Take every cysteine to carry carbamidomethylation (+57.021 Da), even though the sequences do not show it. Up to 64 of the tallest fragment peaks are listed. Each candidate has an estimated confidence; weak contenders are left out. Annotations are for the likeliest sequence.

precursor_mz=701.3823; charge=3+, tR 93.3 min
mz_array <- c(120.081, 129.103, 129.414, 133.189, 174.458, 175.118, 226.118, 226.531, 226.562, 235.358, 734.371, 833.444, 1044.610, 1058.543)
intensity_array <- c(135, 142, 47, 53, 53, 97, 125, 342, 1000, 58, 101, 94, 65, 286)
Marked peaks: 175.12 is y1; 734.37 is y5; 833.44 is y6; 1058.54 is y8; 1044.61 is b10; 120.08 is F immonium
Possible identities:
1. AFKPTIMVGVPQVWEMIR (confidence 60%)
Precursor neutral mass: 2101.125 Da

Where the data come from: Organism: Fomitopsis pinicola. Digestion protease: trypsin. The experiment used Orbitrap Exploris 480 as its mass spectrometer.